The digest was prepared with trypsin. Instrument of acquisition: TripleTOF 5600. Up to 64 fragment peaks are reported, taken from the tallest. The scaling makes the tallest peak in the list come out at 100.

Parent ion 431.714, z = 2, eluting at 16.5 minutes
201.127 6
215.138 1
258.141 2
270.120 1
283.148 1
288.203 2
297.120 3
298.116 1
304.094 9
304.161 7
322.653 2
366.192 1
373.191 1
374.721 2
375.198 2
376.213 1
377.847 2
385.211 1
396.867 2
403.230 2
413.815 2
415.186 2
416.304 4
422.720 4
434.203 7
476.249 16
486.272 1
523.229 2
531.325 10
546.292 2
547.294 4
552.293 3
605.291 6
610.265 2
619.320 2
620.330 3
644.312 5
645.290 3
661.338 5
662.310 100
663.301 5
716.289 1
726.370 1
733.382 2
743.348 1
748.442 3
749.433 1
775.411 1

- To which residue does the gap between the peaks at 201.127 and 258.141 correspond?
  The difference is 57.014, which corresponds to glycine (G), residue mass 57.021.

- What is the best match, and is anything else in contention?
  1. SLGETAER, probability 98%

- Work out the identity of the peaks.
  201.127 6 b2
215.138 1 ?
258.141 2 b3
270.120 1 ?
283.148 1 ?
288.203 2 ?
297.120 3 ?
298.116 1 ?
304.094 9 ?
304.161 7 y2
322.653 2 y6-H2O(2+)
366.192 1 ?
373.191 1 ?
374.721 2 ?
375.198 2 y3
376.213 1 ?
377.847 2 ?
385.211 1 ?
396.867 2 ?
403.230 2 ?
413.815 2 ?
415.186 2 ?
416.304 4 ?
422.720 4 prec-H2O(2+)
434.203 7 ?
476.249 16 y4
486.272 1 ?
523.229 2 ?
531.325 10 ?
546.292 2 ?
547.294 4 ?
552.293 3 ?
605.291 6 y5
610.265 2 ?
619.320 2 ?
620.330 3 ?
644.312 5 y6-H2O
645.290 3 y6-NH3
661.338 5 ?
662.310 100 y6
663.301 5 ?
716.289 1 ?
726.370 1 ?
733.382 2 ?
743.348 1 ?
748.442 3 ?
749.433 1 ?
775.411 1 ?

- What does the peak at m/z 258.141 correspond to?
  m/z 258.141 is labelled b3, which refers to the first 3 residues (SLG), charge 1+.

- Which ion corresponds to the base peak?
  m/z 662.310 corresponds to y6, i.e. the last 6 residues (GETAER), charge 1+.

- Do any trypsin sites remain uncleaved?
  Zero.